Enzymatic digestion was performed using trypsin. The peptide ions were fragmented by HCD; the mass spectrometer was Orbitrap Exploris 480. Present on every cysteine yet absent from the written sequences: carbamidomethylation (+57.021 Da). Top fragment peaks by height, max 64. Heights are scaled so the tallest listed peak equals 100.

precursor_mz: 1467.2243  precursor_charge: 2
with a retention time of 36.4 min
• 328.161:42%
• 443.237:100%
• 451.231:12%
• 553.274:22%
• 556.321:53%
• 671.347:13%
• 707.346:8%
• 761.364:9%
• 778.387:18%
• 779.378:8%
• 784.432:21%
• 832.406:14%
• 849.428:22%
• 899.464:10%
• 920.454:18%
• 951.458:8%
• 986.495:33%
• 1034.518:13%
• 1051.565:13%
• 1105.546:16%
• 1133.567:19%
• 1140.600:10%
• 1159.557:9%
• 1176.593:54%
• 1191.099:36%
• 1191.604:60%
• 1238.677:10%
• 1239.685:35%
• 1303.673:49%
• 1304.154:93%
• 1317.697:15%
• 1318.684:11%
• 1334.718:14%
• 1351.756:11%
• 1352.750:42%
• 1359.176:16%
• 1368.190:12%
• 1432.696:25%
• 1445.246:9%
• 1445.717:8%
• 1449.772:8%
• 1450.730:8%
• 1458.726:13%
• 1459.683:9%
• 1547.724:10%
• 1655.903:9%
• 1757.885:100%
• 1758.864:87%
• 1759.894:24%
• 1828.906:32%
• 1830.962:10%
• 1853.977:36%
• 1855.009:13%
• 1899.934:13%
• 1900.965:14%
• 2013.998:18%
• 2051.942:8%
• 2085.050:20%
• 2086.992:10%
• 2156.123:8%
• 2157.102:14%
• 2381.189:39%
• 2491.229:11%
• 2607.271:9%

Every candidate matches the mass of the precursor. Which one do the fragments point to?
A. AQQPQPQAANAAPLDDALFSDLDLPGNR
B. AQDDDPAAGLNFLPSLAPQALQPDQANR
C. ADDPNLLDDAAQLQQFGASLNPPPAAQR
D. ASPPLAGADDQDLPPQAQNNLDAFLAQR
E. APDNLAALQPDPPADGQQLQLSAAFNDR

A
Matched b and y ions by option: 26 for A, 0 for B, 0 for C, 1 for D and 1 for E.

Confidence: 0.99
Labelled peaks:
328.161 b3
443.237 y4
451.231 internal QPQP
553.274 b5
556.321 y5
671.347 y6
761.364 b7-NH3
778.387 b7
784.432 y7
832.406 b8-NH3
849.428 b8
899.464 y8
920.454 b9
986.495 y9
1034.518 b10
1105.546 b11
1133.567 y10
1159.557 b12-NH3
1176.593 b12
1191.099 y23++
1191.604 y23++ isotope
1317.697 y12
1359.176 y26-NH3++
1432.696 y13
1458.726 precursor-NH3++
1547.724 y14
1757.885 y16
1828.906 y17
1899.934 y18
2013.998 y19
2085.050 y20
2381.189 y23
2491.229 b24